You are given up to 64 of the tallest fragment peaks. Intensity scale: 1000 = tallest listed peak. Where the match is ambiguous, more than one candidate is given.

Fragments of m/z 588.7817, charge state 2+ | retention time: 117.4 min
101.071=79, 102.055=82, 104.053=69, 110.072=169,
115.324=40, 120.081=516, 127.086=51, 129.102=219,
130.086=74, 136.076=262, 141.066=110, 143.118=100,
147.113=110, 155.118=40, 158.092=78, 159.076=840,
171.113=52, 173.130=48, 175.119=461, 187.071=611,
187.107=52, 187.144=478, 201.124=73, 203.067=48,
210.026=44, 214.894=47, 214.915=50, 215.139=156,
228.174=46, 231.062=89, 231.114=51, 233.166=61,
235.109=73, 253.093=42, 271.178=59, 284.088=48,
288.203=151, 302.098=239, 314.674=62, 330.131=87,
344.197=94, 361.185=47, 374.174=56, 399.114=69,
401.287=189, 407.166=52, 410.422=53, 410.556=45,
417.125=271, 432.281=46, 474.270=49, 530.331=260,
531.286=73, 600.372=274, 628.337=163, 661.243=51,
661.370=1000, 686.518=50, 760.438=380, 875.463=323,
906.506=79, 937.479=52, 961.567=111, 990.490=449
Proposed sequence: DADDVMELIR
Confidence: 99%
Calculated mass: 1175.5492 Da | Explained intensity: 58% | Protein match: AB hydrolase-1 domain-containing protein (DPMN_170270, A0A9D4IEF1) | Position in protein: 132-141
Annotated peaks:
175.119 y1
288.203 y2
401.287 y3
530.331 y4
661.370 y5
760.438 y6
875.463 y7
990.490 y8
187.071 b2
302.098 b3
417.125 b4
158.092 y1-NH3
271.178 y2-NH3
284.088 b3-H2O
399.114 b4-H2O
159.076 a2
203.067 internal-DD-CO
231.062 internal-DD
231.114 internal-VM
330.131 internal-DDV
374.174 internal-MEL
102.055 immonium E
104.053 immonium M

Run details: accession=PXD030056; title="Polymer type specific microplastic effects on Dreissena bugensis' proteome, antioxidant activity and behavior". Material from Dreissena rostriformis bugensis was analysed. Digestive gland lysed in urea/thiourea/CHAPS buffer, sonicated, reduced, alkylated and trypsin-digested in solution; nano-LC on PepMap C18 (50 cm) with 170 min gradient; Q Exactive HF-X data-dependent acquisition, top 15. Experimental condition: material: digestive gland. Digestion of the proteins employed trypsin. For these measurements the instrument was Q Exactive HF-X.